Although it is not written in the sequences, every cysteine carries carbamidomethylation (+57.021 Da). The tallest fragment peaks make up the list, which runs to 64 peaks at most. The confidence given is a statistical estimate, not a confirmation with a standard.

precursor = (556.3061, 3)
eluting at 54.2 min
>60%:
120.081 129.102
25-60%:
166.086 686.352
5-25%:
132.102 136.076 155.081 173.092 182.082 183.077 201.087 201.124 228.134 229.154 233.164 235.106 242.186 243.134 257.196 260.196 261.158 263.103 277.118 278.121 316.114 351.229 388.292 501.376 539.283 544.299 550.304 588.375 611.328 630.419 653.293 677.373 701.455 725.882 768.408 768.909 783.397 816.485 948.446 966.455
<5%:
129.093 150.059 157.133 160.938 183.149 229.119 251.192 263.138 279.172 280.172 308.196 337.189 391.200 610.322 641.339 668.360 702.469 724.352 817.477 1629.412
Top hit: EAIKDFFDAEIKKL - 0.99
Modifications: none
Elemental formula: C78H123N17O23
Calculated monoisotopic mass: 1665.8978 Da
Intensity explained: 55%
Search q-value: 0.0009
Source protein: Bifunctional glutamate/proline--tRNA ligase (EPRS1, P07814)
Protein's organism: Homo sapiens
Measured neutral mass: 1665.896 Da
Ion assignments:
120.081: immonium F
686.352: b6-H2O
260.196: y2
388.292: y3
201.087: b2
351.229: y6²⁺
173.092: a2
539.283: b5-H2O
242.186: y2-H2O
816.485: y7
550.304: parent-H2O³⁺
132.102: y1
501.376: y4
948.446: b8-H2O
768.909: b13²⁺ 13C
257.196: KK internal
263.103: DF internal
701.455: y6
183.077: b2-H2O
966.455: b8
243.134: EI internal
630.419: y5
768.408: b13²⁺
316.114: DAE internal
235.106: DF-CO internal
677.373: y11²⁺
251.192: y4²⁺
391.200: KDF internal

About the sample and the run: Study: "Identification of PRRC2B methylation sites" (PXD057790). Taxon: Homo sapiens. Recorded for this sample: strain: HEK 293T; extract: chymotrypsin digest. Protein digestion was performed with chymotrypsin. For these measurements the instrument was Q Exactive and fragmentation was done by HCD.